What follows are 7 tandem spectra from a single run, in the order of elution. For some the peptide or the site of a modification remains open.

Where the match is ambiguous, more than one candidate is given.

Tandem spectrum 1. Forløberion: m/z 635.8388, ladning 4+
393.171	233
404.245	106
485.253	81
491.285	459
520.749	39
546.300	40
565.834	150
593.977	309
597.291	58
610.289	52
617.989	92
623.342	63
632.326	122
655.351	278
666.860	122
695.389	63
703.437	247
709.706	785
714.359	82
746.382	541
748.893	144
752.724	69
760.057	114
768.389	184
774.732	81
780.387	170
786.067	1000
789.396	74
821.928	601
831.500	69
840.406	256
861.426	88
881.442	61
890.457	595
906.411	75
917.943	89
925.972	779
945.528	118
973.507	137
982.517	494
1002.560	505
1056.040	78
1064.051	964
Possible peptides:
  AITQYIAHFYSDKGNQLVSLGSK | 0.99
Ions assigned: y4 404.245 | y5 491.285 | y7 703.437 | y8 831.500 | y9 945.528 | y10 1002.560 | y11²⁺ 565.834 | y12²⁺ 623.342 | y13²⁺ 666.860 | y15²⁺ 821.928 | y16²⁺ 890.457 | y16³⁺ 593.977 | y17²⁺ 925.972 | y18²⁺ 982.517 | y18³⁺ 655.351 | y19²⁺ 1064.051 | y19³⁺ 709.706 | y21³⁺ 786.067 | y18-H2O²⁺ 973.507 | b8-NH3 881.442 | b14-H2O²⁺ 789.396 | internal-YIAH 485.253

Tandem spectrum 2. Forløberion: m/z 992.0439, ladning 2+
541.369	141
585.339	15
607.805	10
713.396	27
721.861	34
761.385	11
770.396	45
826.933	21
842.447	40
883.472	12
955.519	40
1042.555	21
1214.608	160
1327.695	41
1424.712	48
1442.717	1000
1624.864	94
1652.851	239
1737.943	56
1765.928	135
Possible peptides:
  SREVLQELSGDLDPIIAK | 0.99
Ions assigned: y5 541.369 | b5 585.339 | b6 713.396 | b7 842.447 | b8 955.519 | b9 1042.555 | b11 1214.608 | b11²⁺ 607.805 | b12 1327.695 | b13 1442.717 | b13²⁺ 721.861 | b14²⁺ 770.396 | b15 1652.851 | b15²⁺ 826.933 | b16 1765.928 | b16²⁺ 883.472 | b13-H2O 1424.712 | b14-H2O²⁺ 761.385 | a15 1624.864 | a16 1737.943

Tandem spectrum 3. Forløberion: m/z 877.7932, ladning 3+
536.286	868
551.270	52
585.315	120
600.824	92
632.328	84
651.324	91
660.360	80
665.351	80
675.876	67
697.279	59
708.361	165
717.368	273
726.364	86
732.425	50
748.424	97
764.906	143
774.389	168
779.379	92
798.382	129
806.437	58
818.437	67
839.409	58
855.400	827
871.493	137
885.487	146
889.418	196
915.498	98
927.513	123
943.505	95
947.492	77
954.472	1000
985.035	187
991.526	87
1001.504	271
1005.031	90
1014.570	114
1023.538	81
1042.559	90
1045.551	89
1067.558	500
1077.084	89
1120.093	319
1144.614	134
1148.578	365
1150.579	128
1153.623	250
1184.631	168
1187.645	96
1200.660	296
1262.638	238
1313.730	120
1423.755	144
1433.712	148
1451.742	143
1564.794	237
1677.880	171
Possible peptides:
  YTQSGGVRPFGLSTLIVGFDPYTR | 0.90
Ions assigned: y4 536.286 | y6 798.382 | y7 855.400 | y8 954.472 | y9 1067.558 | y21²⁺ 1120.093 | b11 1150.579 | b12²⁺ 632.328 | b14 1451.742 | b14²⁺ 726.364 | b15 1564.794 | b16 1677.880 | b14-H2O 1433.712 | b14-H2O²⁺ 717.368 | b15-NH3²⁺ 774.389

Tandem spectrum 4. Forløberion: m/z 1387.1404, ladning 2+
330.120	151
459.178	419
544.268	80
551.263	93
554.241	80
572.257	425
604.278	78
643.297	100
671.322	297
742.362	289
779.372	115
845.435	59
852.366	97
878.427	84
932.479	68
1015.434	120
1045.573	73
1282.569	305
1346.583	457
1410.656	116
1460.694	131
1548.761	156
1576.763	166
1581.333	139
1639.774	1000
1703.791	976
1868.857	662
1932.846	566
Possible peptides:
  DDVELVAVNDPFITTEYM[+15.9949]TYM[+15.9949]FK | 0.90
Ions assigned: y4 604.278 | y6 852.366 | y7 1015.434 | y10 1346.583 | y13 1703.791 | y15 1932.846 | b4 459.178 | b5 572.257 | b6 671.322 | b7 742.362 | y10-CH4SO 1282.569 | y13-CH4SO 1639.774 | y15-CH4SO 1868.857 | b5-H2O 554.241 | b13-NH3 1410.656

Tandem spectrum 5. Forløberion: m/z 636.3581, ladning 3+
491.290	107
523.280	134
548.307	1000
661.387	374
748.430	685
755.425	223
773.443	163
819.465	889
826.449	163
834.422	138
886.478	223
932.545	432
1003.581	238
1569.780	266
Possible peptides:
  TTLTAALTMALASIGSSVAK | 0.90
Ions assigned: y5 491.290 | y6 548.307 | y7 661.387 | y8 748.430 | y9 819.465 | y10 932.545 | y11 1003.581 | b8 773.443 | b8-H2O 755.425 | b9-H2O 886.478

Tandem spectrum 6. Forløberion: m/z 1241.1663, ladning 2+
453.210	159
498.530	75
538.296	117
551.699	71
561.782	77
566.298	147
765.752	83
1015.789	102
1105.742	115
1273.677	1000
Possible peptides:
  [-17.0265]-QGVQGISDIITIPGLVNVDFADVK | 0.60
Ions assigned: y12 1273.677 | b5 453.210 | b6 566.298 | a6 538.296

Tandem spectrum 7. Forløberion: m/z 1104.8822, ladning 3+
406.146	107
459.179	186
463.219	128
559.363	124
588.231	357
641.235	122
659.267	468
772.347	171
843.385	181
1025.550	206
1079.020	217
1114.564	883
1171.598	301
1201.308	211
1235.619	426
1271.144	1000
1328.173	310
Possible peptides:
  [-17.0265]-QAFEEAIAELDTLGEESYKDSTLIM[+15.9949]QLLR | 0.60
Ions assigned: y19²⁺ 1114.564 | y21²⁺ 1235.619 | y22²⁺ 1271.144 | b4 459.179 | b5 588.231 | b6 659.267 | b7 772.347 | b8 843.385

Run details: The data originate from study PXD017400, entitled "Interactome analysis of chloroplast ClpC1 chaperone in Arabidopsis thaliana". Source species: Arabidopsis thaliana. Strep-Tactin XT affinity purification, SDS-PAGE, 6 gel slices per lane, in-gel trypsin digestion, nanoLC C18 100 min gradient, Q Exactive data-dependent MS/MS. The sample: material: rosette leaf, StrepTactin affinity eluate. Protease for the digest: trypsin. The instrument used was Q Exactive.